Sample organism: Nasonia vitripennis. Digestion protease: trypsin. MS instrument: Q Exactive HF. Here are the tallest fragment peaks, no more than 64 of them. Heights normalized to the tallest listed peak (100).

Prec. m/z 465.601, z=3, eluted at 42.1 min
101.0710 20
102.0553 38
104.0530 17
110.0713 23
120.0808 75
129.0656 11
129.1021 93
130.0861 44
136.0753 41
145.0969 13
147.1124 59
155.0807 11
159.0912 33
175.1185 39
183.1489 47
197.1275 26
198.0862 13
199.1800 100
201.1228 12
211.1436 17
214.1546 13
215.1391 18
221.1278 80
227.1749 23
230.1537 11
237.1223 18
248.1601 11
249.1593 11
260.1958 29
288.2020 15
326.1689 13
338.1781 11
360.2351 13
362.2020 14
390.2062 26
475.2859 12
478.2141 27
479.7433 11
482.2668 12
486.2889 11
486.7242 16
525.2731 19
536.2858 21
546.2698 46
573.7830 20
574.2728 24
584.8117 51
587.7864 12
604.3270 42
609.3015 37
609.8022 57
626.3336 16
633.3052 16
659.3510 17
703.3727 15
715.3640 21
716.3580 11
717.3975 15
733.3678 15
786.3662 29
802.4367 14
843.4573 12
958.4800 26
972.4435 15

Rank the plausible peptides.
- IIPLDKDNPELK (99%)

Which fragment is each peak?
147.1124 y1 +K, 260.1958 y2 +L, 486.2889 y4 +PE, 715.3640 y6 +DN, 843.4573 y7 +K, 958.4800 y8 +D, 479.7433 y8(2+), 536.2858 y9(2+) +L, 584.8117 y10(2+) +P, 227.1749 b2 +II, 129.1021 y1-18, 130.0861 y1-17, 199.1800 a2, 326.1689 int PLD, 102.0553 imm(E)

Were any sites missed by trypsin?
Uncut after K6; total 1.

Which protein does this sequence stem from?
DNA damage-binding protein 1 (A0A7M7LMT6), residues 145 to 156.

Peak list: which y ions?
y1, y2, y4, y6, y7, y8, y9 and y10.

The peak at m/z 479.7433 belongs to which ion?
The signal at m/z 479.7433 is annotated y8(2+): the last 8 residues (DKDNPELK), charge 2+.